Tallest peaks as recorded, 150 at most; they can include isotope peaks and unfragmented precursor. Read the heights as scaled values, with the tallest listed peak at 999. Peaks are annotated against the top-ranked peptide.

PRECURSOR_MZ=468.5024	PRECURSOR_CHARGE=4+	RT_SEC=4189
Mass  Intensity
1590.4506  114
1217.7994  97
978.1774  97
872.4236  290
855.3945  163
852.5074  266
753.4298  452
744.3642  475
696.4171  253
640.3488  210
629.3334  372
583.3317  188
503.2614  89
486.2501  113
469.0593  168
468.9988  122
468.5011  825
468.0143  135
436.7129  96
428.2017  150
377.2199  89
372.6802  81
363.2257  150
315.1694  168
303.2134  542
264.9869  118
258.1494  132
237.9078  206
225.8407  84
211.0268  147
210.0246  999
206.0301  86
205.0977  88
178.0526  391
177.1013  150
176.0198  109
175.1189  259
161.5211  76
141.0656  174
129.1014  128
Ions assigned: 175.1189 [y1], 177.1013 [a2], 205.0977 [b2], 258.1494 [y4++], 303.2134 [y2], 315.1694 [y6++], 372.6802 [y7++], 428.2017 [y8-NH3++], 436.7129 [y8++], 468.5011 [prec++++], 486.2501 [y9++], 629.3334 [y6], 744.3642 [y7], 855.3945 [y8-NH3], 872.4236 [y8]
Match: FGLGRQGALVQDGGPDKR
Chance of being right: 0.90
Modifications: none | Chemical formula: C80H131N27O25 | Monoisotopic mass: 1869.9809 Da | Precursor error: -0.2 ppm | Bond coverage: 8 of 17 | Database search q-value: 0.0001 | Precursor neutral mass: 1869.980 Da | Order not shown by the fragments: F1-G2, L3-L9, P15-D16

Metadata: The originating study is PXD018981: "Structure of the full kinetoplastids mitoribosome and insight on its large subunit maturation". Organisms in this study: Leishmania tarentolae and Trypanosoma cruzi cruzi. Enzymatic digestion was performed using trypsin. The experiment used Q Exactive as its mass spectrometer.